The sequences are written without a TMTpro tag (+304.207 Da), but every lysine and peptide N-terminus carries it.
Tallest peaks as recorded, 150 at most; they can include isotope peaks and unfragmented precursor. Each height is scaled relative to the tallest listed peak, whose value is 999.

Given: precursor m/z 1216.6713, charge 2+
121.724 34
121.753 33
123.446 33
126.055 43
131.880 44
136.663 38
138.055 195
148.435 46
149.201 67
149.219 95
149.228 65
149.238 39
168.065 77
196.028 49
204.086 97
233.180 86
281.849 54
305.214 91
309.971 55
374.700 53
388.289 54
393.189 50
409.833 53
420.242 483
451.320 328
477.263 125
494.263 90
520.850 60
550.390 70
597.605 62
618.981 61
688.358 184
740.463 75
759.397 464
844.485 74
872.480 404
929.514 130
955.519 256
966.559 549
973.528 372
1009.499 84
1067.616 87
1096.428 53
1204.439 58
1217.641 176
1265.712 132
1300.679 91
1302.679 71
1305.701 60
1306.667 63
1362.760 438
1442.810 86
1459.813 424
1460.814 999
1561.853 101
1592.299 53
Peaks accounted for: 305.21 = whole tag, 420.24 = b1, 451.32 = y1, 477.26 = b2, 494.26 = PPPTT internal, 550.39 = y2, 688.36 = b4, 740.46 = y3, 759.40 = b5, 844.49 = a6, 872.48 = b6, 955.52 = b7-H2O, 966.56 = y5, 973.53 = b7, 1067.62 = y6, 1265.71 = y8, 1362.76 = y9, 1459.81 = y10
Interpretation: DGPNALTPPPTTPEW[+3.9949]VK (90%)
Modified residues: oxidation to kynurenine on W15
Monoisotopic mass: 2431.3244 Da
Mass error: +1.5 ppm
Share of listed intensity explained: 57%
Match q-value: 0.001
Measured neutral mass: 2431.328 Da
Order not shown by the fragments: P3-N4, P10-T11, P13-E14

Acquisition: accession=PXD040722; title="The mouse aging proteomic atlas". The specimen is from Mus musculus. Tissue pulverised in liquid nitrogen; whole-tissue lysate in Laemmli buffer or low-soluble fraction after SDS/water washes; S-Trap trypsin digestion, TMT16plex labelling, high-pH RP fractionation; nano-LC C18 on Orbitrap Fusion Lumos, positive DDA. The sample: strain: C57BL/6J; genotype: wild type; mixed in run: ages 6, 15, 24 and 30 months. For digestion, trypsin was used. Tandem mass spectra were obtained on Orbitrap Fusion Lumos.